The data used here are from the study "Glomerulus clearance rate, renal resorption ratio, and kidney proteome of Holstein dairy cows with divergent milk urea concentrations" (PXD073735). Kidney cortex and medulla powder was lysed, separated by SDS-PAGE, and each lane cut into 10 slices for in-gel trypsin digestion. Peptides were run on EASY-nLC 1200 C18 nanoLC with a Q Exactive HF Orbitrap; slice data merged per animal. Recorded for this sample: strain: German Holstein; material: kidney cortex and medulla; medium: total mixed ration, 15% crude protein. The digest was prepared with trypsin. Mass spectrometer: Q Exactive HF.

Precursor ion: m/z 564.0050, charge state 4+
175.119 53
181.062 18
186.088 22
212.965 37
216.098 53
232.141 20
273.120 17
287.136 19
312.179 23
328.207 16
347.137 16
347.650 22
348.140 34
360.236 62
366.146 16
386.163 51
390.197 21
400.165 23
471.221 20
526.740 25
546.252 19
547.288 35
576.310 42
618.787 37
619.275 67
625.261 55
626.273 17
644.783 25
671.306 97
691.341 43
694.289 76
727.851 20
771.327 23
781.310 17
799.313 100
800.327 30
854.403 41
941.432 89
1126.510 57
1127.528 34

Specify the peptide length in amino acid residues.
22 residues.

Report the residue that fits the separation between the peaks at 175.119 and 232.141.
That is a gap of 57.022, so it matches glycine (G) (residue mass 57.021).

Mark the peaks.
175.119 → y1
232.141 → y2
360.236 → y3
576.310 → y5
691.341 → y6
854.403 → y7
941.432 → y8
471.221 → y8^2
1126.510 → y10
671.306 → y12^2
727.851 → y13^2
625.261 → b8
799.313 → b9
400.165 → b9^2
526.740 → y9-17^2
618.787 → y11-18^2
619.275 → y11-17^2
781.310 → b9-18
771.327 → a9
186.088 → internal-QG
216.098 → internal-SQ
273.120 → internal-SQG

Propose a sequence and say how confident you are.
ATGHSGGGC(pam)ISQGQSYDTDKGR, probability 0.99

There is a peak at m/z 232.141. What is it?
The ion observed at m/z 232.141 is y2. It represents the last 2 residues (GR), charge 1+.